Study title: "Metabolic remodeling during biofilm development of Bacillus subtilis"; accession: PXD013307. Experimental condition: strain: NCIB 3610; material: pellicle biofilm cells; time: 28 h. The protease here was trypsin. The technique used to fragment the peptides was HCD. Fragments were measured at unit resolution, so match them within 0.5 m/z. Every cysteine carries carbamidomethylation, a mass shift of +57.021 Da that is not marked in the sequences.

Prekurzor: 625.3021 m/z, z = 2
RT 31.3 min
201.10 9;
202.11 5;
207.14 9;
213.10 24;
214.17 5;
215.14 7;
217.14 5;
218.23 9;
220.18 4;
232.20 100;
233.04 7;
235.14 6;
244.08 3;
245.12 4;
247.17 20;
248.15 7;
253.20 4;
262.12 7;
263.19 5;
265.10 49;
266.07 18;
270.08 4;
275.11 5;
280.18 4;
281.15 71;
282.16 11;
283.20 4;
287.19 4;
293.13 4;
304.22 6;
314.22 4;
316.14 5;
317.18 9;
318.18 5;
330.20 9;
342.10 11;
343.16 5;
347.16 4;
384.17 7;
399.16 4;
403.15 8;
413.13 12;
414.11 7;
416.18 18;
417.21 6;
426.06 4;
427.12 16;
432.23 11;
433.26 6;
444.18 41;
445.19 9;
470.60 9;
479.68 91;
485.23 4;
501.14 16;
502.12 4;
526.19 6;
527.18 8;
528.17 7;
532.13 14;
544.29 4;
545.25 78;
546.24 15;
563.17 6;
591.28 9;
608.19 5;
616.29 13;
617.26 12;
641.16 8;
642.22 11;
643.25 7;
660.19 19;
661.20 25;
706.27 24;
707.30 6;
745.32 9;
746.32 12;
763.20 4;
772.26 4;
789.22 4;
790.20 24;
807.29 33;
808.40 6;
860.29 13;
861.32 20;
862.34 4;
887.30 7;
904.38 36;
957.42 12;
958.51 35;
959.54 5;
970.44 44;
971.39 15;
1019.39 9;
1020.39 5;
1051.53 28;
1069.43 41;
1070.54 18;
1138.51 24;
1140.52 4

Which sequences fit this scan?
1. EYPDEAIDVAK, confident

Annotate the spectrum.
y9 2+ (479.68) | y5 (545.25) | a2 (265.10) | y5 13C (546.24) | y8 (860.29) | y9 (957.42) | y4 (432.23) | y2-NH3 (201.10) | y7 (745.32) | y2 (218.23) | y3 (317.18) | b2-H2O (275.11) | b2 (293.13)

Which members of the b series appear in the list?
b2.